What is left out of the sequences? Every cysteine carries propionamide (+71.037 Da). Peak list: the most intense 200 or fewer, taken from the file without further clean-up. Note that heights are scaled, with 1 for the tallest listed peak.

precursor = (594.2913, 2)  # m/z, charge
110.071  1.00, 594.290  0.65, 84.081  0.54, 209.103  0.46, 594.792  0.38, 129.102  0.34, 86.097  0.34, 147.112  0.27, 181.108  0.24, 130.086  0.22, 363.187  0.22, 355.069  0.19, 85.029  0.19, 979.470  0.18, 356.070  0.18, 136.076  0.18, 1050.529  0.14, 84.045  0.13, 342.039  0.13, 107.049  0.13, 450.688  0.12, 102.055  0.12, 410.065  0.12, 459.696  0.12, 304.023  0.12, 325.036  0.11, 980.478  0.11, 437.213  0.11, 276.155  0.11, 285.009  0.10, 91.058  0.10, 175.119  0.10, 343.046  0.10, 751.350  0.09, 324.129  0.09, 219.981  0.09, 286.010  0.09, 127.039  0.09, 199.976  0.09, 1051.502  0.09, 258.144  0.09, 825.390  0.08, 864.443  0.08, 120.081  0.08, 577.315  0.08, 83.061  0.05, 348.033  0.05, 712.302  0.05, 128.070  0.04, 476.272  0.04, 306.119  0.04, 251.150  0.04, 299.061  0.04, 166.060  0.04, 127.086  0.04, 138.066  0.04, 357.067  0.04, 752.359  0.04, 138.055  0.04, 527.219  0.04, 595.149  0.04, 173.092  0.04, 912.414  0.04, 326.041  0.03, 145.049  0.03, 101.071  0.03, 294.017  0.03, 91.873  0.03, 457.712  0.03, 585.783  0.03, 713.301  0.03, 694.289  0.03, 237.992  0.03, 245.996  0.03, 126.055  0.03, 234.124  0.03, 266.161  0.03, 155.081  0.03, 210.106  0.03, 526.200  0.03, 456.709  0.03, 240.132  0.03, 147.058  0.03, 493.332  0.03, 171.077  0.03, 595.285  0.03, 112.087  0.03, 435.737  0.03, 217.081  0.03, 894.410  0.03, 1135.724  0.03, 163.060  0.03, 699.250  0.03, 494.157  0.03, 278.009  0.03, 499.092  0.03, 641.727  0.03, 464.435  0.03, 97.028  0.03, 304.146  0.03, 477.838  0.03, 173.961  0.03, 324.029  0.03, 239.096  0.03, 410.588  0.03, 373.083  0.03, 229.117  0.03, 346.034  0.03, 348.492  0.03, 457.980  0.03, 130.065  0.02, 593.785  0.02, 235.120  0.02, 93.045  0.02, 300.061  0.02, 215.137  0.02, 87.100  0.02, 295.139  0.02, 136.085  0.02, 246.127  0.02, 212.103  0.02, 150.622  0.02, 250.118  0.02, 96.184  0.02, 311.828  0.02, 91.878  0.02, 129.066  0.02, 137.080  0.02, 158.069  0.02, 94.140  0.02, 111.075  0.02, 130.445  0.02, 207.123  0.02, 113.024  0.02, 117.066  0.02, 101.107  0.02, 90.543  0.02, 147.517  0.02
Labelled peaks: 147.112 -> y1; 276.155 -> y2; 363.187 -> y3; 476.272 -> y4; 577.315 -> y5; 751.350 -> y6; 864.443 -> y7; 979.470 -> y8; 1050.529 -> y9; 209.103 -> b2; 324.129 -> b3; 437.213 -> b4; 712.302 -> b6; 825.390 -> b7; 912.414 -> b8; 456.709 -> b8++; 129.102 -> y1-H2O; 130.086 -> y1-NH3; 258.144 -> y2-H2O; 306.119 -> b3-H2O; 694.289 -> b6-H2O; 894.410 -> b8-H2O; 181.108 -> a2; 585.783 -> prec-NH3++; 594.290 -> prec++; 215.137 -> int(TL); 217.081 -> int(SE); 229.117 -> int(DI); 84.045 -> Imm-E-H2O; 84.081 -> Imm-K-NH3; 86.097 -> Imm-L/I; 101.107 -> Imm-K; 102.055 -> Imm-E; 110.071 -> Imm-H; 87.100 -> Imm-L/I iso1; 111.075 -> Imm-H iso1; 210.106 -> b2 iso1; 594.792 -> prec++ iso1; 713.301 -> b6 iso1; 752.359 -> y6 iso1; 980.478 -> y8 iso1
First choice: HADICTLSEK - 0.99
PTMs: only the fixed ones
Formula: C49H82N14O18S
Theoretical neutral mass: 1186.5652 Da
Error: +2.4 ppm
Explained intensity: 58%
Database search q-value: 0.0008
Source protein: Albumin (ALB, P02768)
Taxon: Homo sapiens
Precursor neutral mass: 1186.568 Da

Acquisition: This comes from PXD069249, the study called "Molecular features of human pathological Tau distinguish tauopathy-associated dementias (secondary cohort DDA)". Sample organism: Homo sapiens. The sample: material: brain tissue, Brodmann area 39; extract: sarkosyl-insoluble fraction; clinical group: Pick's disease. The peptides come from proteins digested with trypsin. Acquisition: HCD on Q Exactive HF.